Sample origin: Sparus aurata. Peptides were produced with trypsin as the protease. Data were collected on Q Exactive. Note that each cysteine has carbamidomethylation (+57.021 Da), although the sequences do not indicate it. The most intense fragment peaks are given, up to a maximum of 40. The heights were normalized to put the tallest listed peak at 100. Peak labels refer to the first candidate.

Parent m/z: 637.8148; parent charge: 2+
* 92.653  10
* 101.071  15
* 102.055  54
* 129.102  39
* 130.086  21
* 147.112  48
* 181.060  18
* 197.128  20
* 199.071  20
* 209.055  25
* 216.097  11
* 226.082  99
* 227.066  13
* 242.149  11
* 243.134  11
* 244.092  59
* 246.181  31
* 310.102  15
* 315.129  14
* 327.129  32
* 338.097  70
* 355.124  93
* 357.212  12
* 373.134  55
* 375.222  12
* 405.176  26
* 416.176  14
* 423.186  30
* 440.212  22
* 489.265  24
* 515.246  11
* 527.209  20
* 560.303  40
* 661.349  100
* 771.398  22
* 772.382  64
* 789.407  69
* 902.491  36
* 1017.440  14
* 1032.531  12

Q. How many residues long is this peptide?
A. Its length is 11 residues.

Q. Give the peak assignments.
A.
  147.112 y(1)
  246.181 y(2)
  375.222 y(3)
  489.265 y(4)
  560.303 y(5)
  661.349 y(6)
  789.407 y(7)
  902.491 y(8)
  244.092 b(2)
  373.134 b(3)
  129.102 y(1)-18
  130.086 y(1)-17
  357.212 y(3)-18
  771.398 y(7)-18
  772.382 y(7)-17
  226.082 b(2)-18
  227.066 b(2)-17
  355.124 b(3)-18
  102.055 a(1)
  216.097 a(2)
  242.149 int(IQ)
  243.134 int(EI)
  315.129 int(ANE)
  416.176 int(TANE)
  101.071 imm Q

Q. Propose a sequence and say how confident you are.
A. ENEIQTANEVK
Confidence: 99%
Not ruled out: none found

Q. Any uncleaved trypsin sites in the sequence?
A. Count: 0.

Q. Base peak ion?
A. m/z 661.349 is assigned as y(6), that is, the last 6 residues (TANEVK), charge 1+.

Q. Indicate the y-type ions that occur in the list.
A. y1, y2, y3, y4, y5, y6, y7 and y8.